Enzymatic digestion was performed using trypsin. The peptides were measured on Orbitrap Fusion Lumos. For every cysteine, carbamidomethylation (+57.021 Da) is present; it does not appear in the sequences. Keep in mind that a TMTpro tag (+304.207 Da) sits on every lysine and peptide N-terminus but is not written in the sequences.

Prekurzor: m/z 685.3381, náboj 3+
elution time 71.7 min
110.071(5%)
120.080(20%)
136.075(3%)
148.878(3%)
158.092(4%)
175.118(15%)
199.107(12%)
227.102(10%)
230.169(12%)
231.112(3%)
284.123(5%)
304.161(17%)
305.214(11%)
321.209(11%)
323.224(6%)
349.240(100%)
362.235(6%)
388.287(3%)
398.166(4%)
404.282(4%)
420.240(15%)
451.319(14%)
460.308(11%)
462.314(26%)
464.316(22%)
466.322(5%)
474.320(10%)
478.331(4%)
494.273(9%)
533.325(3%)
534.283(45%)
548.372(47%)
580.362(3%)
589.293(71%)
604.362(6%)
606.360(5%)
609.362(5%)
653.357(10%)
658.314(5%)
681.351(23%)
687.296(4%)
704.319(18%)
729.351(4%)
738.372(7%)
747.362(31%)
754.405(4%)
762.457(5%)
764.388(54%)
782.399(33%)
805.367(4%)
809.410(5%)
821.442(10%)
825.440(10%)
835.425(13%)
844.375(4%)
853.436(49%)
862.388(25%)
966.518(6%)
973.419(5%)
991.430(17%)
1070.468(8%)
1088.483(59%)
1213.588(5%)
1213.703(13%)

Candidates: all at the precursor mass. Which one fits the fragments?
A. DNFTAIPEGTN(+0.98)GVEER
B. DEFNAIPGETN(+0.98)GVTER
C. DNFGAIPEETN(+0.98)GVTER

Option A. Compare the matched b and y ions: 14 for A, 3 for B and 7 for C.

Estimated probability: 0.99
Annotation: 589.293 -> y5; 1088.483 -> y10; 764.388 -> b4-H2O; 853.436 -> b5; 534.283 -> b2; 782.399 -> b4; 862.388 -> y8; 681.351 -> b3; 120.080 -> Imm-F; 704.319 -> y6; 304.161 -> y2; 991.430 -> y9; 175.118 -> y1; 420.240 -> b1; 835.425 -> b5-H2O; 199.107 -> int(PE-CO); 305.214 -> tag ion; 227.102 -> int(PE); 653.357 -> a3; 825.440 -> a5; 1070.468 -> y10-H2O; 966.518 -> b6; 973.419 -> y9-H2O; 284.123 -> int(PEG); 805.367 -> y7; 844.375 -> y8-H2O; 754.405 -> a4; 158.092 -> y1-NH3; 687.296 -> y6-NH3